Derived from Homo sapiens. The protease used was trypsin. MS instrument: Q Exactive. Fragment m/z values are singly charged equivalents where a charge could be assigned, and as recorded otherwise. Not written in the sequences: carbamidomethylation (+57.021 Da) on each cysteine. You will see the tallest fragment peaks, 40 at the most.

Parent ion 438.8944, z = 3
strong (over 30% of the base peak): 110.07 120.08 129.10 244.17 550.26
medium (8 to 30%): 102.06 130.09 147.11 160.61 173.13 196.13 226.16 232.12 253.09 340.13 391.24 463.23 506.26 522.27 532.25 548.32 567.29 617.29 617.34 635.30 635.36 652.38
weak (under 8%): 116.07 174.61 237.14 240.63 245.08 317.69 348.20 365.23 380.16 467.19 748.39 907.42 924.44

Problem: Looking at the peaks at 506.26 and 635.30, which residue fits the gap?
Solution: The residue mass of glutamate (E) is 129.04, which matches the gap of 129.04.

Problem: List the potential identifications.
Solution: KVHDSLEDFPK (prob. 99%)

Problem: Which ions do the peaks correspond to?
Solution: E immonium at 102.06 | H immonium at 110.07 | F immonium at 120.08 | y1-H2O at 129.10 | y1-NH3 at 130.09 | y1 at 147.11 | b3-NH3^2 at 174.61 | y2-H2O at 226.16 | b4-NH3^2 at 232.12 | internal-VH at 237.14 | b4^2 at 240.63 | y2 at 244.17 | internal-ED at 245.08 | internal-HD at 253.09 | internal-HDS at 340.13 | b3-NH3 at 348.20 | b3 at 365.23 | y3 at 391.24 | b4-NH3 at 463.23 | y4 at 506.26 | b5-NH3 at 550.26 | b5 at 567.29 | y5-H2O at 617.29 | y5 at 635.30 | y6 at 748.39 | b8-NH3 at 907.42 | b8 at 924.44